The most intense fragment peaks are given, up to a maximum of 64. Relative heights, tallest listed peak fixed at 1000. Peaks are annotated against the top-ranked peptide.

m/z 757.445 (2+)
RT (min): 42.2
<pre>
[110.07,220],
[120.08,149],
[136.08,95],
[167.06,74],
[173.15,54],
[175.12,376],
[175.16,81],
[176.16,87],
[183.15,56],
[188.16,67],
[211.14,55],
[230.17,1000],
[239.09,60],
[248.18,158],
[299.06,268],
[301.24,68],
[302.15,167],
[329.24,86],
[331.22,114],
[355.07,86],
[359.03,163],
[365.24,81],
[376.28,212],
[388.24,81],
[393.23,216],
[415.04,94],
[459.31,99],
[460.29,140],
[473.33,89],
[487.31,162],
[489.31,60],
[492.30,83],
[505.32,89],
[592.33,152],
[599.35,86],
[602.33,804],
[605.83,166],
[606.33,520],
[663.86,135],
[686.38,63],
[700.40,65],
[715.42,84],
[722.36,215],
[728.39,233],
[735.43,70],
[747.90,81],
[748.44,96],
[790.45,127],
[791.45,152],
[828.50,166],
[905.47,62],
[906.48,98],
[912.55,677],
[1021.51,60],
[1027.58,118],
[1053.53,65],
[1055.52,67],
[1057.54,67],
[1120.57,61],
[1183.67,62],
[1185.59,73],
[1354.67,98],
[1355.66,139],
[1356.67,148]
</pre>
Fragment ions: y1 +R (175.12), y4 +TLA (460.29), y6 +PE (686.38), y8 +LL (912.55), y9 +N[+0.9840] (1027.58), y11 +GV (1183.67), y11 2+ (592.33), b1 +[+229.1629]-T (331.22), b2 +G (388.24), b3 +V (487.31), b4 +N[+0.9840] (602.33), b5 +L (715.42), b6 +L (828.50), a3 (459.31), precursor-H2O 2+ (748.44), intact tag (230.17)
Potential peptides:
1) [+229.1629]-TGVN[+0.9840]LLPETLAR | confident, 99%
Modified residues: a TMT 6/10/11-plex tag on the N-terminus and deamidation on N4
Formula: C64[13C]4H117N16[15N]O21
Matched intensity: 42%
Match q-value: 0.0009
From protein: 4-hydroxy-tetrahydrodipicolinate synthase (dapA, A0A6P1ZDE2)
Location: 139-150
Observed mass: 1512.875 Da
Order taken from the database: P7-E8, T9-A11

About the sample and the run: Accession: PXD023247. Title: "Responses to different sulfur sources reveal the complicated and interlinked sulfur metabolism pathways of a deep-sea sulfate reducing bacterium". Sample origin: Oceanidesulfovibrio marinus. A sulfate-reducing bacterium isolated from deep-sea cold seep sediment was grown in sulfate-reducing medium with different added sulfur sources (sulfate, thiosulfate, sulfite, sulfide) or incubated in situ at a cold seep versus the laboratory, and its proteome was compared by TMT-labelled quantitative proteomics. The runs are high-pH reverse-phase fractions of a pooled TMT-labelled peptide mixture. Recorded for this sample: run type: fraction series; strain: CS1; material: cells. Protease used: trypsin. The fragmentation method was HCD, and the measurements were made on Q Exactive Plus.